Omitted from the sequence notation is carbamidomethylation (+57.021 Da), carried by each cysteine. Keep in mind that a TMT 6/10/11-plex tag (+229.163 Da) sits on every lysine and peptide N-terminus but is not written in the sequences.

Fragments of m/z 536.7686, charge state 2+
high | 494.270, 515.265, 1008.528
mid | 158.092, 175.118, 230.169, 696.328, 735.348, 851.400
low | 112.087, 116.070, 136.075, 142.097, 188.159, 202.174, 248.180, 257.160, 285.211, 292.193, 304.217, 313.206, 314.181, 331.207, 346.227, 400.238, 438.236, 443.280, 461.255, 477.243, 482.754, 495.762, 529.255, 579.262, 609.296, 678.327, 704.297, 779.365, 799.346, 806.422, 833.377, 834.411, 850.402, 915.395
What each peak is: 175.118 (y1) | 331.207 (y3) | 494.270 (y4) | 609.296 (y5) | 696.328 (y6) | 579.262 (b3) | 799.346 (b5) | 158.092 (y1-NH3) | 257.160 (y2-NH3) | 314.181 (y3-NH3) | 477.243 (y4-NH3) | 400.238 (b2-CH4SO) | 515.265 (b3-CH4SO) | 678.327 (b4-CH4SO) | 735.348 (b5-CH4SO) | 834.411 (b6-CH4SO) | 112.087 (immonium R-NH3) | 136.075 (immonium Y) | 230.169 (whole tag)
Matches:
* M(ox)SDYGVR [near certain]
PTMs: oxidation on M1 | Formula: C42[13C]4H74N11[15N]O15S | Explained intensity: 48% | Cleavages seen: 6 of 6 | Protein: Tetraspanin (NEMVEDRAFT_v1g85806, A7RLI4) | Species: Nematostella vectensis

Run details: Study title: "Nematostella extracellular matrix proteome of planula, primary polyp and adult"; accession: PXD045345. Taxonomy: Nematostella vectensis. The sample: material: decellularized mesoglea (extracellular matrix). Enzymatic digestion was performed using trypsin. Which instrument? Q Exactive.